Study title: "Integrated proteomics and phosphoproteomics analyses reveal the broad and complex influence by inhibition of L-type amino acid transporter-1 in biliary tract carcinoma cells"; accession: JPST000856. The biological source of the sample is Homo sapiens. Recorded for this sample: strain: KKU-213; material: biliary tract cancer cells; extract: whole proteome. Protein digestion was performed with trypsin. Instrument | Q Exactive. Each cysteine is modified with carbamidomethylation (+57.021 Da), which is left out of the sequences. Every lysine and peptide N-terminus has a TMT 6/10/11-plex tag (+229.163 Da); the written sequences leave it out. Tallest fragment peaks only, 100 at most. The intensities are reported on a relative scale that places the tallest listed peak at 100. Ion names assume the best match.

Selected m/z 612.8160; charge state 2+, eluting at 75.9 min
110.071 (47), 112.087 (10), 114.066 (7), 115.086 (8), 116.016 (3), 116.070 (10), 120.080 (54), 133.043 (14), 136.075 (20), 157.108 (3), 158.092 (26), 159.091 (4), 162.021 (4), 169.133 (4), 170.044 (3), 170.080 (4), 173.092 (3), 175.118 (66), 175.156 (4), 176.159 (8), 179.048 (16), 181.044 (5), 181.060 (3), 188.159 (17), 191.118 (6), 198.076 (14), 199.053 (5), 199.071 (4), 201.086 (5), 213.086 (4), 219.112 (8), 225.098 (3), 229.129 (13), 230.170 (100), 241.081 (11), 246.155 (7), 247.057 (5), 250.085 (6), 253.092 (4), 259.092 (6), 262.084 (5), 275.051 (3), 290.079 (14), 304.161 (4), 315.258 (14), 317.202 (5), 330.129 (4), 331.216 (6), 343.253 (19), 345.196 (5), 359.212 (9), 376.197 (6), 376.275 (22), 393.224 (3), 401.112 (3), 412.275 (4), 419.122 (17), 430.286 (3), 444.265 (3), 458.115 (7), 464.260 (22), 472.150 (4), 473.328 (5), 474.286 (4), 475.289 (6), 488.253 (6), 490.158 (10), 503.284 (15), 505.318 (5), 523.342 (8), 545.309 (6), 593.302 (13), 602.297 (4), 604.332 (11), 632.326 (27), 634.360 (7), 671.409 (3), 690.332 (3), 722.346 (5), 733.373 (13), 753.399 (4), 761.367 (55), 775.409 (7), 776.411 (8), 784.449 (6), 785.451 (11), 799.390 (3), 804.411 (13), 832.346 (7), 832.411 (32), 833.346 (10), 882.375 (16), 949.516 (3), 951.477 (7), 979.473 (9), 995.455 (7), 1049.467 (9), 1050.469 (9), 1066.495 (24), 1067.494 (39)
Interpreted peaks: 175.118 is y1; 246.155 is y2; 393.224 is y3; 464.260 is y4; 593.302 is y5; 722.346 is y6; 882.375 is y7; 343.253 is b1; 503.284 is b2; 632.326 is b3; 761.367 is b4; 832.411 is b5; 979.473 is b6; 157.108 is y1-H2O; 158.092 is y1-NH3; 229.129 is y2-NH3; 376.197 is y3-NH3; 315.258 is a1; 475.289 is a2; 604.332 is a3; 733.373 is a4; 804.411 is a5; 951.477 is a6; 330.129 is int. EEA; 401.112 is int. CEE-H2O; 419.122 is int. CEE; 490.158 is int. CEEA; 112.087 is imm. R-NH3; 120.080 is imm. F; 133.043 is imm. C(cam); 230.170 is intact tag
Leading candidate: ICEEAFAR
Confidence: 0.99
Modifications: only the fixed ones
Elemental formula: C50[13C]4H86N13[15N]O16S
Backbone bonds with an ion: 7 of 7
Protein's organism: Homo sapiens
Precursor neutral mass: 1223.617 Da